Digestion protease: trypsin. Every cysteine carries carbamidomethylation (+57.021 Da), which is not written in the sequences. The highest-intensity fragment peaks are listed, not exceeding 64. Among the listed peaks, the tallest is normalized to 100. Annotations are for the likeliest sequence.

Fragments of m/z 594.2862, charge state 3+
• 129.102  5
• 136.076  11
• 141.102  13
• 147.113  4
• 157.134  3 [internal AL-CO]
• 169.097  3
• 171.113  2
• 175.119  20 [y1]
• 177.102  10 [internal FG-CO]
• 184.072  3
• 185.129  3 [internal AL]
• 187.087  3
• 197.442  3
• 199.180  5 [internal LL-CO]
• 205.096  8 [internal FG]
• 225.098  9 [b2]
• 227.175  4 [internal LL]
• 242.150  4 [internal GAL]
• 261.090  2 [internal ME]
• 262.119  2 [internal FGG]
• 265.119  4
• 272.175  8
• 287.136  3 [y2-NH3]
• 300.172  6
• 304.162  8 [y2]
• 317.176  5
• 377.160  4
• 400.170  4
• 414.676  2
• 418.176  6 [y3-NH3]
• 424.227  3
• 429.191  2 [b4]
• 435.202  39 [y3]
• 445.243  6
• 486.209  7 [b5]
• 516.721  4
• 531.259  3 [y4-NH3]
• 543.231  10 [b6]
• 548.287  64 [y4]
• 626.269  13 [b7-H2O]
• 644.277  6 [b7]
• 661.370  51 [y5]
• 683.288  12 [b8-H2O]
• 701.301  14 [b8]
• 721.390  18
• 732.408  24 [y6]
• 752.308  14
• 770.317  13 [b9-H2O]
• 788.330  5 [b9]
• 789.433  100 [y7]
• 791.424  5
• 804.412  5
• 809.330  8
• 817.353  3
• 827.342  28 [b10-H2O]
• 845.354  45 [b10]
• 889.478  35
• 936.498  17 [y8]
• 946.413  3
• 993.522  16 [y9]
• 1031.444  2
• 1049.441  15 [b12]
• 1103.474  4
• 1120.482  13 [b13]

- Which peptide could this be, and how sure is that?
  HSFGGGTGSGFGALLMER
Match confidence: high
Lower-ranked matches: none